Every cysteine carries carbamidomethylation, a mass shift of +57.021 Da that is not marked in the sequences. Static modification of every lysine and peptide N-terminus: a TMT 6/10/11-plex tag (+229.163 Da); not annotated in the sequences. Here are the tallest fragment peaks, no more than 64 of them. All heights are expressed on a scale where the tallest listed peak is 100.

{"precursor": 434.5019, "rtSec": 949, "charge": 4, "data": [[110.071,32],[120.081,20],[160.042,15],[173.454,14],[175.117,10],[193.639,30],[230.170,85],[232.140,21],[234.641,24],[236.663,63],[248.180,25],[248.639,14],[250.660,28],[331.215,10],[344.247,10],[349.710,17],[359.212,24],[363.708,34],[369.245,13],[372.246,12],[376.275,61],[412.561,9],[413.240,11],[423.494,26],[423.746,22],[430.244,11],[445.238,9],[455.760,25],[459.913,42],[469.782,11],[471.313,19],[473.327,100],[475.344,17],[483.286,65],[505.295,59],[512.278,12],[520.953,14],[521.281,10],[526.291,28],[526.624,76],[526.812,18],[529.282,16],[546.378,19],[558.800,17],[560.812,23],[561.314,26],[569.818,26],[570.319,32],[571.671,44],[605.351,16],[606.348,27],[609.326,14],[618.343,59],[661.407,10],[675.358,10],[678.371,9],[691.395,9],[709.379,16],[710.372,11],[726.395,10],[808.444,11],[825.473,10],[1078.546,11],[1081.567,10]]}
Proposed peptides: not identified

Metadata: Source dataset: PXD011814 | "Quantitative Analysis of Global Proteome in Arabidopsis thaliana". The origin of the sample is Arabidopsis thaliana. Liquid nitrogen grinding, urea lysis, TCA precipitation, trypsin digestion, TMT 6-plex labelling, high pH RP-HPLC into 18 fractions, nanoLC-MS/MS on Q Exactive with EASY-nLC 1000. Recorded for this sample: material: seedling. The digest was prepared with trypsin. Tandem mass spectra were obtained on Q Exactive by means of HCD fragmentation.